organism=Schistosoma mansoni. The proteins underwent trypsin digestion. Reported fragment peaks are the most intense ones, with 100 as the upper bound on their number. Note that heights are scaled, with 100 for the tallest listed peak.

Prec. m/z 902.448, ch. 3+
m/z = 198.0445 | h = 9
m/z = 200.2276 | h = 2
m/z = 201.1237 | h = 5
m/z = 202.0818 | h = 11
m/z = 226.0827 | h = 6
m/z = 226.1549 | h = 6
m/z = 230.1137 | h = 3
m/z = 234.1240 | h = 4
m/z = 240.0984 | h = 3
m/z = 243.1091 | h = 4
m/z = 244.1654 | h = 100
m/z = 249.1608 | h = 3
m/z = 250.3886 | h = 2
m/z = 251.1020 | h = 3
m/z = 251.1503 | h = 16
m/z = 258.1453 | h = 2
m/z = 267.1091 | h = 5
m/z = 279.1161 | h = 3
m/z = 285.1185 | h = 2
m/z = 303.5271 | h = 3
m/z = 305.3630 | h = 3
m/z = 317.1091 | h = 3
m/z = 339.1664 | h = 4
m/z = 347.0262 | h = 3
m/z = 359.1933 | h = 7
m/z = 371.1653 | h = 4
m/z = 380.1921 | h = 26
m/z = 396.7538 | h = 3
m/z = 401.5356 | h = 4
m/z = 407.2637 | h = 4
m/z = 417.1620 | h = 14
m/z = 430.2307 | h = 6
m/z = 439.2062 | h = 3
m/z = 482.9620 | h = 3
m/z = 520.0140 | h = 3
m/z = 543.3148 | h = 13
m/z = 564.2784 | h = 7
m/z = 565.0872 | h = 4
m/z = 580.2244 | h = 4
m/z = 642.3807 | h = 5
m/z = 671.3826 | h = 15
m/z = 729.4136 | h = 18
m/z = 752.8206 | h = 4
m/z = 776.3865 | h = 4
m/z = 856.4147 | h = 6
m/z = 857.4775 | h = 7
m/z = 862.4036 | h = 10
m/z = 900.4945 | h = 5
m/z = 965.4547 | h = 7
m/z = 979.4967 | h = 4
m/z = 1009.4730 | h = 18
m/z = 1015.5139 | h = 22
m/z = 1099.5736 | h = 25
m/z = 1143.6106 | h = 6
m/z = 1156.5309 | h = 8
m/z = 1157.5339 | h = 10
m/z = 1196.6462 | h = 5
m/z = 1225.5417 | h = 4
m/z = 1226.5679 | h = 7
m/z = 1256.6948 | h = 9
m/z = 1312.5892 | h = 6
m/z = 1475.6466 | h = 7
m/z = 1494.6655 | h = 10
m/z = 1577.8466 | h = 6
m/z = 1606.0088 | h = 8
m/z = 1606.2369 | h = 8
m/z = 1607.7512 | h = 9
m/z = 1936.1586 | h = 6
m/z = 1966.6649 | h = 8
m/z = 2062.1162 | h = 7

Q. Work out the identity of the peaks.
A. 244.1654 is y(2) +PK; 359.1933 is y(3) +D; 430.2307 is y(4) +A; 543.3148 is y(5) +I; 642.3807 is y(6) +V; 729.4136 is y(7) +S; 857.4775 is y(8) +Q; 1099.5736 is y(10) +NQ; 251.1503 is b(2) +IH; 380.1921 is b(3) +E; 564.2784 is b(5) +PS; 862.4036 is b(9); 1009.4730 is b(10) +F; 1156.5309 is b(11) +F; 226.1549 is y(2)-H2O; 1312.5892 is b(13)-H2O; 1475.6466 is b(14)-H2O; 202.0818 is internal-GGS; 243.1091 is internal-NQ; 251.1020 is internal-SY; 267.1091 is internal-HE; 339.1664 is internal-PSPG; 371.1653 is internal-NQQ; 1157.5339 is b(11) isotope

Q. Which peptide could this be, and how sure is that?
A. IHEPSPGGSFFSSYLNQQSVIADPK
Match confidence: 99%

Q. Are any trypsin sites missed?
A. No.